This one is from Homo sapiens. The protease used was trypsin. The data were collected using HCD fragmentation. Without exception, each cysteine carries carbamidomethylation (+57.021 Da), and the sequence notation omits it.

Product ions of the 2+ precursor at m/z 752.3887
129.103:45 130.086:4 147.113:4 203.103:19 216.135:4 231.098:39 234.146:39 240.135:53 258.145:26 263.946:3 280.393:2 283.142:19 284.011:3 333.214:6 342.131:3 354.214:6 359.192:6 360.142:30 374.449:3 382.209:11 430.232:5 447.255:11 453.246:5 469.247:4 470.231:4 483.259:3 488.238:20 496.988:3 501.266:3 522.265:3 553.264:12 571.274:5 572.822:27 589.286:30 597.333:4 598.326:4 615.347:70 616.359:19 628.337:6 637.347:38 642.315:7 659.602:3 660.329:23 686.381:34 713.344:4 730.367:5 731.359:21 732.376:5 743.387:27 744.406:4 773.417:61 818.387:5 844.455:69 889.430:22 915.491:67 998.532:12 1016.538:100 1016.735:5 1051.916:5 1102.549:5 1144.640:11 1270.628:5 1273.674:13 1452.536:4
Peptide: TEEKTAASAPANVSK (confident)
Formula: C62H106N18O25
Calculated monoisotopic mass: 1502.7577 Da
Precursor error: +3.5 ppm
Intensity explained: 91%
Bonds covered: 12 of 14
Organism: Homo sapiens
Order not shown by the fragments: T1-E2, P10-A11
Peak identities:
* 129.103 = y1-H2O+
* 130.086 = y1-NH3+
* 147.113 = y1+
* 203.103 = a2+
* 216.135 = y2-H2O+
* 231.098 = b2+
* 234.146 = y2+
* 240.135 = internal APA
* 258.145 = internal EK
* 283.142 = internal PAN
* 333.214 = y3+
* 342.131 = b3-H2O+
* 359.192 = internal EKT
* 360.142 = b3+
* 382.209 = internal PANV
* 430.232 = y4-NH3+
* 447.255 = y4+
* 470.231 = b4-H2O+
* 488.238 = b4+
* 501.266 = y5-NH3+
* 571.274 = b5-H2O+
* 572.822 = y12++
* 589.286 = b5+
* 597.333 = y6-H2O+
* 598.326 = y6-NH3+
* 615.347 = y6+
* 628.337 = y13-H2O++
* 637.347 = y13++
* 642.315 = b6-H2O+
* 660.329 = b6+
* 686.381 = y7+
* 713.344 = b7-H2O+
* 731.359 = b7+
* 743.387 = precursor-H2O++
* 773.417 = y8+
* 818.387 = b8+
* 844.455 = y9+
* 889.430 = b9+
* 915.491 = y10+
* 998.532 = y11-H2O+
* 1016.538 = y11+
* 1144.640 = y12+
* 1270.628 = b13+
* 1273.674 = y13+